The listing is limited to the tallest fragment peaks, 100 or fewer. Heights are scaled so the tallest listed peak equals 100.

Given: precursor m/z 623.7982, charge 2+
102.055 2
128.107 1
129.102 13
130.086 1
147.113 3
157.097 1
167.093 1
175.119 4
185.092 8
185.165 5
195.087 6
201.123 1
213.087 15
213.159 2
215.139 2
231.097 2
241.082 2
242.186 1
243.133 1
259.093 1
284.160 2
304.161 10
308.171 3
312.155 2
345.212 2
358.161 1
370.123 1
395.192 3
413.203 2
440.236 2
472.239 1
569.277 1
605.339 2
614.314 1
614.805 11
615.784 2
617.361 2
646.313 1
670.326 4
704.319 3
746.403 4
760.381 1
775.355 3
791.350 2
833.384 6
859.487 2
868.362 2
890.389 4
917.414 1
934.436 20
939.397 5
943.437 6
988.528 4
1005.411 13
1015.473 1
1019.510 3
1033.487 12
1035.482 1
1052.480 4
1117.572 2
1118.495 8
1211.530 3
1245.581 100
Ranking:
  KLDDENLDER [99%]
Formula: C50H83N15O22 | Calculated monoisotopic mass: 1245.5837 Da | Precursor error: -1.5 ppm | Explained intensity: 16% | Backbone bonds with an ion: 7 of 9 | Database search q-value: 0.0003 | Order taken from the database: N6-D8
Peak identities:
- y8, 1005.411
- y2, 304.161
- y9, 1118.495
- b8, 943.437
- y1, 175.119
- y7, 890.389
- y6, 775.355
- immonium E, 102.055
- b4, 472.239
- y5, 646.313
- b2, 242.186

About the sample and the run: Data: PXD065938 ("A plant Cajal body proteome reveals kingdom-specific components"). The sample is from Nicotiana benthamiana. The sample: material: leaf nuclear fractions and isolated Cajal bodies; extract: fluorescence-activated sorted nuclei and particles, crosslink reversed; method: label-free, Orbitrap Exploris 480, top20 HCD; pooled peak list. Proteins were proteolysed with trypsin. Charge deconvolution was applied to those fragments whose charge was readable.